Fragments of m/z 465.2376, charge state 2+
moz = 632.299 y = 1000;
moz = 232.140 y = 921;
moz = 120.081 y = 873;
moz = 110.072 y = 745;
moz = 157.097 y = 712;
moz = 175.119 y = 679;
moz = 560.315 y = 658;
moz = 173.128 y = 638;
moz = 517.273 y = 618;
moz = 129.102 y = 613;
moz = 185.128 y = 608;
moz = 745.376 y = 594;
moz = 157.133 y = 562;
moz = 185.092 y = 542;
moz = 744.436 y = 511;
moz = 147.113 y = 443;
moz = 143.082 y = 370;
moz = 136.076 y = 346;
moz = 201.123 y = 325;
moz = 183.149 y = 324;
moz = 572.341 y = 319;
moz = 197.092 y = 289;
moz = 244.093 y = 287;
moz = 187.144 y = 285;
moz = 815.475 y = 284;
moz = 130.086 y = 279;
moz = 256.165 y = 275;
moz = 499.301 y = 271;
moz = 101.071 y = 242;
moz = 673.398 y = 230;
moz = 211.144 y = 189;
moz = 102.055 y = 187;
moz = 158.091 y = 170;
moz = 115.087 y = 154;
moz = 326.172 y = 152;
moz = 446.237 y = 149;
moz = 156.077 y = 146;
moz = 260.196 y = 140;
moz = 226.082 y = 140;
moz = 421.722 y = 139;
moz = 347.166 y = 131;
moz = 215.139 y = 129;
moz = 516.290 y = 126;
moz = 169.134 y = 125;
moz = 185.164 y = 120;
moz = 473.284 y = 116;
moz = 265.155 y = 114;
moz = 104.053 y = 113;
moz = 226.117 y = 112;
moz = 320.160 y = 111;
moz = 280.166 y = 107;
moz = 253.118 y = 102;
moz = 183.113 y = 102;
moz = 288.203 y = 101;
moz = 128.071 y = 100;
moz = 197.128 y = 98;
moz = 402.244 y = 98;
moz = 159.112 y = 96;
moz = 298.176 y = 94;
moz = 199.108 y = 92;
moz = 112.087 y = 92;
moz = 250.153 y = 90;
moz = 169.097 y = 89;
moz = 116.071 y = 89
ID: SPLDAVDGR
P(correct): 0.99
Other possibilities: none
Elemental formula: C38H64N12O15 | Calculated mass: 928.4614 Da | Matched intensity: 29% | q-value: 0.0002 | From protein: Replication factor C subunit 1 (Gnf1, P35600) | Observed mass: 928.461 Da
Peak assignments: 632.299 -> y6 | 232.140 -> y2 | 157.097 -> a2 | 175.119 -> y1 | 517.273 -> y5 | 185.092 -> b2 | 158.091 -> y1-NH3 | 326.172 -> int PLD | 446.237 -> y4 | 421.722 -> y8++ | 347.166 -> y3 | 280.166 -> b3-H2O | 298.176 -> b3 | 112.087 -> R-NH3 immonium

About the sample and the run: Organism(s): Drosophila melanogaster. The peptides come from proteins digested with trypsin. Tandem mass spectra were obtained on Q Exactive by means of HCD fragmentation.